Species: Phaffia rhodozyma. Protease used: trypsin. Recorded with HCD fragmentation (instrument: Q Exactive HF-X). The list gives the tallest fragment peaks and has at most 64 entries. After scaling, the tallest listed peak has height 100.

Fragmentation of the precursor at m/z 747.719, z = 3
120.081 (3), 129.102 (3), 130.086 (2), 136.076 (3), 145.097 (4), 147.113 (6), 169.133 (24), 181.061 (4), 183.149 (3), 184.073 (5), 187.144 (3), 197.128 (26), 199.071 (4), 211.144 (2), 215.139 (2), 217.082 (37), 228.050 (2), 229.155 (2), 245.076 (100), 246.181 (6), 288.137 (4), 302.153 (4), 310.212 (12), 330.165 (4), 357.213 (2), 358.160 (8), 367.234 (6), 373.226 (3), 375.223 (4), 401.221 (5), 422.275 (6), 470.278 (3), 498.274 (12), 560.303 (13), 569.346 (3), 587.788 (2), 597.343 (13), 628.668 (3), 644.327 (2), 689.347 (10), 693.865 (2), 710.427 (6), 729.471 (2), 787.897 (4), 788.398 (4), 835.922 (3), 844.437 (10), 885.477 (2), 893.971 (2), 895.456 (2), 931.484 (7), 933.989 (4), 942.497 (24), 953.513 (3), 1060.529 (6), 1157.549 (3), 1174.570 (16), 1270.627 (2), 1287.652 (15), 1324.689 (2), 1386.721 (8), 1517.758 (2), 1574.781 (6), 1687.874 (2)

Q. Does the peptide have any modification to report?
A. Reportable modification: yes; a diglycine remnant of ubiquitin on K13.

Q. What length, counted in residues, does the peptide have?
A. The peptide has 19 residues.

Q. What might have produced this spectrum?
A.
1. DEIPVLGMVLNEK(gg)EGQEVK - 99%

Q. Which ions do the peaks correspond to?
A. [(147.113, "y1 +K"), (246.181, "y2 +V"), (375.223, "y3 +E"), (560.303, "y5 +GQ"), (689.347, "y6 +E"), (931.484, "y7 +K(gg)"), (1060.529, "y8 +E"), (1174.570, "y9 +N"), (587.788, "y9++"), (1287.652, "y10 +L"), (644.327, "y10++"), (1386.721, "y11 +V"), (693.865, "y11++"), (1517.758, "y12 +M"), (1574.781, "y13 +G"), (787.897, "y13++"), (1687.874, "y14 +L"), (844.437, "y14++"), (893.971, "y15++ +V"), (942.497, "y16++ +P"), (628.668, "y16+++"), (245.076, "b2 +DE"), (358.160, "b3 +I"), (129.102, "y1-H2O"), (130.086, "y1-NH3"), (229.155, "y2-NH3"), (357.213, "y3-H2O"), (1157.549, "y9-NH3"), (1270.627, "y10-NH3"), (835.922, "y14-NH3++"), (933.989, "y16-NH3++"), (217.082, "a2"), (330.165, "a3"), (169.133, "PV-CO internal"), (183.149, "IP-CO internal"), (197.128, "PV internal"), (211.144, "IP internal"), (288.137, "GMV internal"), (302.153, "LGM internal"), (310.212, "IPV internal"), (367.234, "PVLG internal"), (401.221, "VLGM internal"), (498.274, "PVLGM internal"), (597.343, "PVLGMV internal"), (788.398, "y13++ M+1")]